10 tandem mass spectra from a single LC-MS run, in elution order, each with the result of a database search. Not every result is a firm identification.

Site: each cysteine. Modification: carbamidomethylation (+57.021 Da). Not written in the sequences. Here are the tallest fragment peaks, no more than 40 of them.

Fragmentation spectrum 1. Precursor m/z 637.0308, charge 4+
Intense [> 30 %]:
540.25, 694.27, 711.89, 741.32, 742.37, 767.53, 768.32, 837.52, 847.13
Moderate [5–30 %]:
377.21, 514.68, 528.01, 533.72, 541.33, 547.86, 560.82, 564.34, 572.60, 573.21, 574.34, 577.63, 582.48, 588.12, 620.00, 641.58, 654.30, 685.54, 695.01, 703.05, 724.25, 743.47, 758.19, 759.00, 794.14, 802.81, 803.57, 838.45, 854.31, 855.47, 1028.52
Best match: TDSFHSSSSHASSSQASLSNYMAR (fairly confident, 90%)
Bonds covered: 8 of 23
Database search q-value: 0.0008
Matched peaks: 377.21 y3, 540.25 y4, 588.12 b5, 654.30 y5, 694.27 b14-H2O++, 724.25 y6-NH3, 741.32 y6, 742.37 y6 isotope, 767.53 b15++, 802.81 b16++, 837.52 b17-H2O++, 854.31 y7

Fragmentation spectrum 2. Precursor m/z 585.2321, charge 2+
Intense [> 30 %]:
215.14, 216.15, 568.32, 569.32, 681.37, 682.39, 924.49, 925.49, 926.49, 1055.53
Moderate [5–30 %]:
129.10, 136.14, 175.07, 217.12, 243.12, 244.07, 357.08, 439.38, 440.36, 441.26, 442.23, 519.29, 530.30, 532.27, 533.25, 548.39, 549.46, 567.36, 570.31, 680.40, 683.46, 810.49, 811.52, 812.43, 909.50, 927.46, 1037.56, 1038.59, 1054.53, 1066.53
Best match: unknown

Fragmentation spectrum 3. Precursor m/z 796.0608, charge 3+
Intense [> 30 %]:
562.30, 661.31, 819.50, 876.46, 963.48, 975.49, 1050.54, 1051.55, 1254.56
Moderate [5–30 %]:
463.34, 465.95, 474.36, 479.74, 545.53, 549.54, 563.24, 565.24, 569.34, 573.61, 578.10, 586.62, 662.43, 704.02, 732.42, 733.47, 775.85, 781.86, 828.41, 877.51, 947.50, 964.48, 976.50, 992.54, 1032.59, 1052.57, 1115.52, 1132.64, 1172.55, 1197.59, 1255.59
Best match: unidentified

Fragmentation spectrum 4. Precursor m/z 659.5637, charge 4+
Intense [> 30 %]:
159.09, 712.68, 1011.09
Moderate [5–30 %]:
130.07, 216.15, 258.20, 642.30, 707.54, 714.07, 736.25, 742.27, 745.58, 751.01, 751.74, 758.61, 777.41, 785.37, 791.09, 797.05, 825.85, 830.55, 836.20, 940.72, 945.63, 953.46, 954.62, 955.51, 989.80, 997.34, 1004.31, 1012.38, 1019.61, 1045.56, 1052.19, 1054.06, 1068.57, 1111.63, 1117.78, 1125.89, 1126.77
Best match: unassigned

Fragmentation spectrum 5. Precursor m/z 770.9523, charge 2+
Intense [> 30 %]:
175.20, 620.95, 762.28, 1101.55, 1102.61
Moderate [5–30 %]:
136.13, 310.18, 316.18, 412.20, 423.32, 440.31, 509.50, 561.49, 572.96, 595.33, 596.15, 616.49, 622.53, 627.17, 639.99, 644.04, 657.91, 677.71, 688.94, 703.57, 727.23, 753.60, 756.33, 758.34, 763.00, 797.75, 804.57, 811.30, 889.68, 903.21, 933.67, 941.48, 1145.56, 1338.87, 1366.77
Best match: LGIRPAPVVASFSAR (fairly confident, 90%)
Bonds covered: 4 of 14
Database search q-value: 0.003
Matched peaks: 175.20 y1, 316.18 y3-NH3, 423.32 b4-NH3, 440.31 b4, 762.28 precursor-H2O++, 804.57 b8, 933.67 y9, 1101.55 y11, 1102.61 y11 isotope, 1338.87 a14, 1366.77 b14

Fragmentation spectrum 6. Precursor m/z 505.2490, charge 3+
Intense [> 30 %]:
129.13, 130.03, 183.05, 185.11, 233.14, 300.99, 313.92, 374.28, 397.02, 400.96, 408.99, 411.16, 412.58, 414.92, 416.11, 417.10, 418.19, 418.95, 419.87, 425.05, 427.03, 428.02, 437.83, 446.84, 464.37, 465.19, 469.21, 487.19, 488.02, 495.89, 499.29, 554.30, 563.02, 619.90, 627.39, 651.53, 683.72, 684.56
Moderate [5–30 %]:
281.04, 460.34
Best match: unknown

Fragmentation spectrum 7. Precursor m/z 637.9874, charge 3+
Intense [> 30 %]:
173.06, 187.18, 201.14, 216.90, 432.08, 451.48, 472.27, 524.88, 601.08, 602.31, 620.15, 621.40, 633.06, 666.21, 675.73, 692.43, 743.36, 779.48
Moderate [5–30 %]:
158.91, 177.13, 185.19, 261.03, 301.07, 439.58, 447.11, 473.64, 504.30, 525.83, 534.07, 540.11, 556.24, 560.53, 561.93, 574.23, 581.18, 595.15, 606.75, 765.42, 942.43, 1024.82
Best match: TVGDVETVGFQSPYAVSR (fairly confident, 90%)
Bonds covered: 6 of 17
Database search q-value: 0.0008
Matched peaks: 173.06 a2, 201.14 b2, 216.90 y4++, 432.08 y4, 472.27 b5, 556.24 y10++, 692.43 y6, 779.48 y7

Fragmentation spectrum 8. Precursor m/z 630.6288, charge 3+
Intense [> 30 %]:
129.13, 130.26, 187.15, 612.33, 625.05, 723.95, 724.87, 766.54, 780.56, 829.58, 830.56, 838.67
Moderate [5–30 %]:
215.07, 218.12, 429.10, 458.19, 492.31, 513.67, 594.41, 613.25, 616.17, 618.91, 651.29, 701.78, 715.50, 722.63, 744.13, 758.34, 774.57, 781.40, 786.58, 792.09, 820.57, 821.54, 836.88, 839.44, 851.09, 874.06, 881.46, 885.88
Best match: no confident match

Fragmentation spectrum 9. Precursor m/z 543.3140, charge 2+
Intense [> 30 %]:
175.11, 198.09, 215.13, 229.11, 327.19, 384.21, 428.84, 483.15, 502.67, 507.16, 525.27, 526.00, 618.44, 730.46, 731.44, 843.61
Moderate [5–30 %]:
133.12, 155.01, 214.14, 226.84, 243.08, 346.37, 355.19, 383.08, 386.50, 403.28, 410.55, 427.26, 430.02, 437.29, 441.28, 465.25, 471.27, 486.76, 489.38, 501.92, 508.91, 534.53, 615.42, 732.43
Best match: none found

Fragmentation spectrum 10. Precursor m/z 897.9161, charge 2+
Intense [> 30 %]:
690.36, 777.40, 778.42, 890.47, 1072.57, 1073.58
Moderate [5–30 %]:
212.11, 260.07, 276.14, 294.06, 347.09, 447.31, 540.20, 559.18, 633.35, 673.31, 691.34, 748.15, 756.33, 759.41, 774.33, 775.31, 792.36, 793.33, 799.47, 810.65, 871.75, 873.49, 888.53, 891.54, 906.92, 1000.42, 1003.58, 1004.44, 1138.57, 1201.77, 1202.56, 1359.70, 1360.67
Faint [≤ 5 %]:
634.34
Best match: unknown

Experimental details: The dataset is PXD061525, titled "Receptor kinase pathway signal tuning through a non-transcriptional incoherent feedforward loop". Derived from Arabidopsis thaliana. Experimental condition: treatment: mock; material: cotyledons (VISUAL assay); time: 30 min treatment; extract: anti-GFP immunoprecipitate, MAKR5 gel band 60-100 kDa. The proteins were cleaved with trypsin. Recorded on Orbitrap Fusion. Fragment m/z values are accurate only to about 0.5.